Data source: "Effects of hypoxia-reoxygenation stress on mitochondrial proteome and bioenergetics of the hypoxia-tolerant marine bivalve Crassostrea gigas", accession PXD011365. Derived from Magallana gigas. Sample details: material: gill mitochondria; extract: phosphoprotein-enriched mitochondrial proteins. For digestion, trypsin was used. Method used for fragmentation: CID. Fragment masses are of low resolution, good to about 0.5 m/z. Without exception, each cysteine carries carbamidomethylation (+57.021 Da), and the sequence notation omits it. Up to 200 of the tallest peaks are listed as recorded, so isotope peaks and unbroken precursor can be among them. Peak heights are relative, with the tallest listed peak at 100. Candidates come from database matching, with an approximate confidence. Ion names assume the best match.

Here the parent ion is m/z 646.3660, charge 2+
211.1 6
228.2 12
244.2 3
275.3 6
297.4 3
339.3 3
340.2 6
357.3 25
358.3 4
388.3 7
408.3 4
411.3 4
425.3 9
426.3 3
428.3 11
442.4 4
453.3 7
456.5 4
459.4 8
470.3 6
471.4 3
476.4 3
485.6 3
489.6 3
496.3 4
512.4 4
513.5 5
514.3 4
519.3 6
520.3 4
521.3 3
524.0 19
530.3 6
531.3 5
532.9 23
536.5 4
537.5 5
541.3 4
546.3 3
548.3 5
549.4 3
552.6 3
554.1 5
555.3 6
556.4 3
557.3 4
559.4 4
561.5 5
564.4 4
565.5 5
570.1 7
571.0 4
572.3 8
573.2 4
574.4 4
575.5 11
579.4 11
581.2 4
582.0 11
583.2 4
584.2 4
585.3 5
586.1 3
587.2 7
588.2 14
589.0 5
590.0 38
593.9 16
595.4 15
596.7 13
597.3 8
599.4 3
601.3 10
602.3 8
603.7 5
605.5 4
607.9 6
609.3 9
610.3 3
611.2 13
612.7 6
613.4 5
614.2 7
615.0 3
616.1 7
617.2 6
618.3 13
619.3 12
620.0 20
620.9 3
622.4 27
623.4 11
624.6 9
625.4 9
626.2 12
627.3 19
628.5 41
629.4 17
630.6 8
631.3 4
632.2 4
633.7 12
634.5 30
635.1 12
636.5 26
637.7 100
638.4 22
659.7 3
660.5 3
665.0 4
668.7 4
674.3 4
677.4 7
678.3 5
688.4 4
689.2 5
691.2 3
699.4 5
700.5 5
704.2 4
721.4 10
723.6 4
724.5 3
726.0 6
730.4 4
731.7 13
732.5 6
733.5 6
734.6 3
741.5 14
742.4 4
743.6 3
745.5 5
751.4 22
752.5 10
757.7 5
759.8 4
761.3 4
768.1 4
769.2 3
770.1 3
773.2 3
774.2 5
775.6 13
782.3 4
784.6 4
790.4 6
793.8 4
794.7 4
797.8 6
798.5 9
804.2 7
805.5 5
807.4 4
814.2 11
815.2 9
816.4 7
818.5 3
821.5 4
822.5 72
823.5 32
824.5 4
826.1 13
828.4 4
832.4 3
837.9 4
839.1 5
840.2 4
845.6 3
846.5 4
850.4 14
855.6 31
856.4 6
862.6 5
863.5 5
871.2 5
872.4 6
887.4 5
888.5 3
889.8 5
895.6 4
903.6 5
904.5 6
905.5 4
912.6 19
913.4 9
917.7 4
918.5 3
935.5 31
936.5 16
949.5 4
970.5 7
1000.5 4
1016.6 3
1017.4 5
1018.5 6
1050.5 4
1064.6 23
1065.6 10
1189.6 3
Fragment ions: 388.3 y3, 622.4 y5, 751.4 y6, 822.5 y7, 935.5 y8, 1064.6 y9, 532.9 y9^2, 590.0 y10^2, 228.2 b2, 357.3 b3, 470.3 b4, 541.3 b5, 904.5 b8, 1017.4 b9, 211.1 b2-NH3, 340.2 b3-NH3, 453.3 b4-NH3, 887.4 b8-NH3, 1000.5 b9-NH3, 637.7 precursor-H2O^2, 358.3 b3 M+1, 623.4 y5 M+1, 752.5 y6 M+1, 823.5 y7 M+1, 888.5 b8-NH3 M+1, 905.5 b8 M+1, 936.5 y8 M+1, 1065.6 y9 M+1
Shortlist:
  LNEIAEYAIKK [firm, 99%]
Modifications: none
Error: -0.7 ppm
Intensity explained: 31%